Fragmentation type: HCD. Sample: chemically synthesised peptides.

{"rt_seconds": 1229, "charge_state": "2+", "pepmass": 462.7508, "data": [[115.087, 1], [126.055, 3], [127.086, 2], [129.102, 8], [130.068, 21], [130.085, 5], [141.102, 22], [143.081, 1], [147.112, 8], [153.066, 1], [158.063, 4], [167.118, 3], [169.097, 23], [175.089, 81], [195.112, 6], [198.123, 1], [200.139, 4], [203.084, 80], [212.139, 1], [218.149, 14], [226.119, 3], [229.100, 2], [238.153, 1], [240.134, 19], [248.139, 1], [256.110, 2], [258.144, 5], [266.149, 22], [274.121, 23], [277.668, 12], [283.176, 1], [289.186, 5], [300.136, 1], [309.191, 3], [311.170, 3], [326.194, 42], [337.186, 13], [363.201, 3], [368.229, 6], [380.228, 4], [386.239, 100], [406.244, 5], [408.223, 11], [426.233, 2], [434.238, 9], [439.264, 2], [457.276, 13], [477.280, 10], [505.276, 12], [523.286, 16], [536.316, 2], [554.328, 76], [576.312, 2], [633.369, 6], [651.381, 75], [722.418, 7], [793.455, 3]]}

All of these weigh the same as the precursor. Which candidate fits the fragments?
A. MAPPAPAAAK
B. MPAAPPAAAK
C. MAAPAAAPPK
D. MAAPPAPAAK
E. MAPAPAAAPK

The answer is D. Matched fragment ions of the b and y series: 8 for A, 9 for B, 9 for C, 13 for D and 9 for E.

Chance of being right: 0.99
Peaks accounted for:
115.087 int. AA-CO
129.102 y1-H2O
130.085 y1-NH3
141.102 int. AP-CO
143.081 int. AA
147.112 y1
167.118 int. PP-CO
169.097 int. AP
175.089 a2
195.112 int. PP
200.139 y2-H2O
203.084 b2
218.149 y2
240.134 int. AAP
256.110 b3-H2O
266.149 int. APP
274.121 b3
277.668 y6^2
289.186 y3
311.170 int. APAA
326.194 y7^2
337.186 int. AAPP
363.201 int. PPAP
368.229 y4-H2O
386.239 y4
408.223 int. PAPAA
434.238 int. PPAPA
457.276 y5
505.276 int. PPAPAA
554.328 y6
651.381 y7
722.418 y8
793.455 y9